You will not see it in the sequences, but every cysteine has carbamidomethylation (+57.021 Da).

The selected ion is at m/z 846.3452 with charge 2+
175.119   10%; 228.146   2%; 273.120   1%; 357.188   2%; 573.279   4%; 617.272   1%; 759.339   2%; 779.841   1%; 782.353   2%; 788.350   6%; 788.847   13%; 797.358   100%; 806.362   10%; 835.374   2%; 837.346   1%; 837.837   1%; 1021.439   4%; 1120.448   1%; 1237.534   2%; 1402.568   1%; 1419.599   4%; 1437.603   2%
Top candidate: RAEFS[Phospho]GECSNLADR, probability 0.98
Mods: phosphorylation on S5
Chemical formula: C64H103N22O28PS
Monoisotopic mass: 1690.6770 Da
Protein match: Beta-crystallin B1 (CRYBB1, P53674)
Precursor neutral mass: 1690.676 Da
Order not shown by the fragments: R1-A2, F4-S5, G6-E7, C8-D13
Peak annotations: {"y1": 175.12, "b2": 228.15, "y2-NH3": 273.12, "b3": 357.19, "b5-H3PO4": 573.28, "b11-H3PO4^2": 617.27, "b7-H3PO4": 759.34, "p-H3PO4^2": 797.36, "y7": 835.37, "p-H2O^2": 837.35, "p-NH3^2": 837.84, "y9": 1021.44, "b10-H3PO4": 1120.45, "y11-H3PO4": 1237.53, "b13-H3PO4": 1419.60, "y13-H3PO4": 1437.60}

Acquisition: The sample under study is from Homo sapiens. The sample: material: lens fiber cells; extract: urea-insoluble fraction. Enzyme: trypsin. Recorded with HCD fragmentation (instrument: Q Exactive).